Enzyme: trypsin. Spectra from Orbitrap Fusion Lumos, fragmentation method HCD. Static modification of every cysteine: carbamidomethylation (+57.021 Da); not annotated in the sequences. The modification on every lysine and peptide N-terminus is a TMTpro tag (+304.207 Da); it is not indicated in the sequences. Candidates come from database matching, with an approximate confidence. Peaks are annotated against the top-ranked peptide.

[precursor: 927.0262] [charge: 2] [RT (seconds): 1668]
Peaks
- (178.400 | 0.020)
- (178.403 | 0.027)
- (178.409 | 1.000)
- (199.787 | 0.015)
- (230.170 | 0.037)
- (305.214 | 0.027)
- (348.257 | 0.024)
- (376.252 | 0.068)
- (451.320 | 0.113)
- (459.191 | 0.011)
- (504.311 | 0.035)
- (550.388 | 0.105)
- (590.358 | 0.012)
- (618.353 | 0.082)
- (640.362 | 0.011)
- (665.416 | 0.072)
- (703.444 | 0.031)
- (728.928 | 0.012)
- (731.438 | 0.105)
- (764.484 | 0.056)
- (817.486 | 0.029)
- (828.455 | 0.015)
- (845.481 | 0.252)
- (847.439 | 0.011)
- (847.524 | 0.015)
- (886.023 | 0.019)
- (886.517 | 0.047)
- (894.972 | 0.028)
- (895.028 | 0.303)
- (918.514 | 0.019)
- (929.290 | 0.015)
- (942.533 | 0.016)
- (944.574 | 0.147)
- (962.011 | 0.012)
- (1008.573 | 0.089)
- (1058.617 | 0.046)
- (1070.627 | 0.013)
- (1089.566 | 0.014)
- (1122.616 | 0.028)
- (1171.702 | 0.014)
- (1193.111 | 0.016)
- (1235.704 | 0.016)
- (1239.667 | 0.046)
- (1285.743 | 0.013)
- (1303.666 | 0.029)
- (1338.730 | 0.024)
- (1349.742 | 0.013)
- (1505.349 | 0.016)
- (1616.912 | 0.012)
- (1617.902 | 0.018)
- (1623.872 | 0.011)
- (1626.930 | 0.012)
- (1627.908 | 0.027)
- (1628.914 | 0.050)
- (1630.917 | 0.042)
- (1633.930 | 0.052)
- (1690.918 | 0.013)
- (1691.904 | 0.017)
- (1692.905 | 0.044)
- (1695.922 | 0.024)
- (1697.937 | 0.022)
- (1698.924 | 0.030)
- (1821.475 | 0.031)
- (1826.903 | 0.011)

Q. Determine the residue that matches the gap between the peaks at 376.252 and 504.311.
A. Subtraction gives 128.059, which matches the residue mass of glutamine (Q) (128.059).

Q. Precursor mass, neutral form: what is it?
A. 1852.038 Da, from (m/z − 1.00728) × 2.

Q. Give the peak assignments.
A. 451.32: y(1) | 550.39: y(2) | 665.42: y(3) | 764.48: y(4) | 1008.57: y(6) | 1122.62: y(7) | 1235.70: y(8) | 1349.74: y(9) | 376.25: b(1) | 504.31: b(2) | 618.35: b(3) | 731.44: b(4) | 845.48: b(5) | 942.53: b(6) | 1089.57: b(7) | 1303.67: b(9) | 847.52: y(5)-CH4SO | 944.57: y(6)-CH4SO | 1058.62: y(7)-CH4SO | 1171.70: y(8)-CH4SO | 1285.74: y(9)-CH4SO | 828.46: b(5)-NH3 | 1239.67: b(9)-CH4SO | 1338.73: b(10)-CH4SO | 348.26: a(1) | 590.36: a(3) | 703.44: a(4) | 817.49: a(5) | 895.03: prec-CH4SO 2+ | 918.51: prec-NH3 2+ | 459.19: int(PM(ox)VD) | 305.21: whole tag

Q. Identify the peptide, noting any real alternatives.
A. AQNLNPM(ox)VDVK
Estimated confidence: firm, 99%